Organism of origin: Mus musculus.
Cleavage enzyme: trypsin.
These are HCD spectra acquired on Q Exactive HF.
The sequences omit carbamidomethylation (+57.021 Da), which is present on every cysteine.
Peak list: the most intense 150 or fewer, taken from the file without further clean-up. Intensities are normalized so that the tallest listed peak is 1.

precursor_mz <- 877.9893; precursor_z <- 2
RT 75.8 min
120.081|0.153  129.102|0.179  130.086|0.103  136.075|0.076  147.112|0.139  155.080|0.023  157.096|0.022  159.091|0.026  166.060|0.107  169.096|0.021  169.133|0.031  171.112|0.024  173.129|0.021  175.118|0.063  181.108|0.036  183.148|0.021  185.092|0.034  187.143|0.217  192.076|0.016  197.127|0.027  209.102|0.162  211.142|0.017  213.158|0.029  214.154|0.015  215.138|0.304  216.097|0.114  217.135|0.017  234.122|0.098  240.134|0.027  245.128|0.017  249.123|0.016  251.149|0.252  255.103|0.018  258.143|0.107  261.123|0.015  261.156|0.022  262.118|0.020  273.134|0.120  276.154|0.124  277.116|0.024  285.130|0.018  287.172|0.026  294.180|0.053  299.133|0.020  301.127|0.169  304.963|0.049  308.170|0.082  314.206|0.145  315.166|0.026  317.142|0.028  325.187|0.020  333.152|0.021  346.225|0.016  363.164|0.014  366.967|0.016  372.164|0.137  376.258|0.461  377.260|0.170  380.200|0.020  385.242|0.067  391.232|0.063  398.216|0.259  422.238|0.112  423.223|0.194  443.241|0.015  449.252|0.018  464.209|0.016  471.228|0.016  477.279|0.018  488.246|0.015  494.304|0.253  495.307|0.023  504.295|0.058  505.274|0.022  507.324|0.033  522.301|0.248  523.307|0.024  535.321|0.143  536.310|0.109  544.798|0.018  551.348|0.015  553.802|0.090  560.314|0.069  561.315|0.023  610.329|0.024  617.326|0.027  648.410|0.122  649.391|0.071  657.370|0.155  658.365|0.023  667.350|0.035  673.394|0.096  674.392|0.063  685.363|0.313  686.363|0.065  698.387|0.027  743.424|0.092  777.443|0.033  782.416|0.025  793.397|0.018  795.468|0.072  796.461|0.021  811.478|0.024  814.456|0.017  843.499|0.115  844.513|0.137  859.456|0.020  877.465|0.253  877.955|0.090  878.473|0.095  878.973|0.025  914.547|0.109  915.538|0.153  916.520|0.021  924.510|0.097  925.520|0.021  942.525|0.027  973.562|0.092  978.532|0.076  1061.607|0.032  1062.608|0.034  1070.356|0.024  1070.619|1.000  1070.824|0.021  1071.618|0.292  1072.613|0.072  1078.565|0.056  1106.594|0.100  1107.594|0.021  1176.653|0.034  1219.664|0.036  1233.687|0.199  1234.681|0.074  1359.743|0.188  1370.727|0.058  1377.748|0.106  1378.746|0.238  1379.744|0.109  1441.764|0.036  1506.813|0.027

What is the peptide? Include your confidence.
TLVAHYPPVQILFEK 0.99

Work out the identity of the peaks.
y1 (147.112), y2 (276.154), y3 (423.223), y4 (536.310), y5 (649.391), y6 (777.443), y8 (973.562), y9 (1070.619), y10 (1233.687), y11 (1370.727), y12 (1441.764), b2 (215.138), b3 (314.206), b4 (385.242), b5 (522.301), b6 (685.363), b7 (782.416), b9 (978.532), b10 (1106.594), b10++ (553.802), b11 (1219.664), y1-H2O (129.102), y1-NH3 (130.086), y2-H2O (258.143), b2-H2O (197.127), b5-H2O (504.295), b6-H2O (667.350), b10-H2O++ (544.798), a2 (187.143), a5 (494.304), a6 (657.370), VA internal (171.112), AH-CO internal (181.108), AH internal (209.102), LV internal (213.158), FE-CO internal (249.123), YP internal (261.123), LF internal (261.156), HY-CO internal (273.134), FE internal (277.116), PPV internal (294.180), HY internal (301.127), VAH internal (308.170), PVQ internal (325.187), AHY internal (372.164), PPVQ internal (422.238), PPVQI internal (535.321), imm F (120.081), imm Y (136.075), a5 isotope (495.307), b5 isotope (523.307), b6 isotope (686.363), y9 isotope (1071.618), y9 2nd isotope (1072.613), b10 isotope (1107.594), y10 isotope (1234.681)

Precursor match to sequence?
Theoretical m/z 877.9956; mass error -7.2 ppm.